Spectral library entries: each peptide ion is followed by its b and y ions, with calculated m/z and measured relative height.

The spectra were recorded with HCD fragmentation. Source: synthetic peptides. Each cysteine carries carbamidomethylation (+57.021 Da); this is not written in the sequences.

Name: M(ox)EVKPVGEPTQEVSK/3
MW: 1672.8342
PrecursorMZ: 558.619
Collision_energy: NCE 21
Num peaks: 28
147.113 1 y1
234.145 3 y2
277.085 5 b2
333.213 1 y3
350.689 3 b6++
376.154 4 b3
379.199 2 b7++
394.711 100 y7++
443.721 57 b8++
459.232 2 y8++
462.256 2 y4
487.743 2 y9++
492.247 5 b9++
537.277 66 y10++
542.771 3 b10++
585.804 2 y11++
590.314 4 y5
649.851 5 y12++
671.321 2 b12++
691.362 5 y6
699.385 12 y13++
700.370 5 b6
720.856 1 b13++
757.391 3 b7
763.907 3 y14++
788.415 37 y7
886.434 24 b8
974.479 2 y9

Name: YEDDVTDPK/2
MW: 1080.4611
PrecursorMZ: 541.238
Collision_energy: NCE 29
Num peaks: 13
147.113 5 y1
244.166 100 y2
293.113 34 b2
359.193 4 y3
408.140 6 b3
460.240 10 y4
523.167 9 b4
559.309 9 y5
622.235 6 b5
674.336 11 y6
789.362 77 y7
838.310 6 b7
918.405 26 y8

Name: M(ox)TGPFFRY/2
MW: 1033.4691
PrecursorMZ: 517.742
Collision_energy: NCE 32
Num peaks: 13
182.081 6 y1
249.090 40 b2
306.112 3 b3
338.182 14 y2
365.190 34 y5++
393.700 3 y6++
427.205 10 b7++
485.251 33 y3
632.319 28 y4
729.372 71 y5
786.393 100 y6
853.403 2 b7
887.441 28 y7

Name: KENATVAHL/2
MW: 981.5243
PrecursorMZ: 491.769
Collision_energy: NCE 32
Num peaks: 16
132.102 2 y1
258.145 9 b2
269.161 100 y2
340.198 40 y3
372.188 3 b3
426.222 29 b8++
439.266 10 y4
443.225 6 b4
540.314 17 y5
544.273 6 b5
611.351 13 y6
643.341 14 b6
714.378 65 b7
725.394 36 y7
851.437 4 b8
854.437 31 y8

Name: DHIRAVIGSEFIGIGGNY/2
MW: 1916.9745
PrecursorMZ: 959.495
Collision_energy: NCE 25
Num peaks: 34
182.081 3 y1
253.093 7 b2
296.124 11 y2
353.146 3 y3
366.177 5 b3
410.167 25 y4
522.278 4 b4
523.251 11 y5
539.786 13 b10++
580.273 58 y6
593.315 3 b5
613.320 37 b11++
669.862 16 b12++
692.384 24 b6
693.357 20 y7
698.373 100 b13++
754.915 35 b14++
783.425 24 b15++
805.468 41 b7
811.936 12 b16++
840.425 10 y8
862.489 6 b8
868.958 27 b17++
901.981 5 y17++
949.521 7 b9
969.468 3 y9
1078.564 19 b10
1113.521 11 y11
1225.632 20 b11
1226.605 13 y12
1338.716 42 b12
1395.738 10 b13
1396.711 6 y14
1508.822 11 b14

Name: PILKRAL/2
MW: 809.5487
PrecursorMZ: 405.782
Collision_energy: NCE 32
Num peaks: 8
132.102 1 y1
211.144 14 b2
300.713 3 y5++
357.255 6 y6++
359.240 4 y3
487.335 28 y4
600.419 100 y5
713.503 40 y6

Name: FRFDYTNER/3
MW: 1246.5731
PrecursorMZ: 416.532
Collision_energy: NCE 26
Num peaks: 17
175.119 14 y1
209.606 1 y3++
260.130 6 y4++
283.640 10 b4++
304.162 20 y2
341.661 1 y5++
365.171 2 b5++
399.175 3 y6++
415.695 7 b6++
418.204 92 y3
451.245 4 b3
519.252 54 y4
550.760 3 y8++
566.272 100 b4
682.315 5 y5
729.336 43 b5
830.383 3 b6

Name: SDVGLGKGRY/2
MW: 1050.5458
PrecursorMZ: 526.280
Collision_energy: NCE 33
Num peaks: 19
182.081 5 y1
203.066 27 b2
290.664 5 y5++
302.135 8 b3
338.182 2 y2
347.206 10 y6++
359.156 28 b4
375.716 51 y7++
395.204 17 y3
425.251 79 y8++
435.743 4 b9++
472.240 4 b5
482.764 12 y9++
523.299 13 y4
529.262 1 b6
580.320 99 y5
693.404 26 y6
750.426 100 y7
849.494 15 y8

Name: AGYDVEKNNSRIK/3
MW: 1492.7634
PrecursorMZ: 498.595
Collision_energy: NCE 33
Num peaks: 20
129.066 18 b2
147.113 17 y1
260.197 3 y2
292.129 3 b3
366.212 4 y6++
407.156 8 b4
416.298 2 y3
430.259 19 y7++
494.780 26 y8++
503.330 7 y4
544.315 50 y9++
601.828 100 y10++
617.794 1 b11++
683.360 41 y11++
711.870 80 y12++
731.416 24 y6
859.511 10 y7
988.553 9 y8
1087.622 2 y9
1202.649 2 y10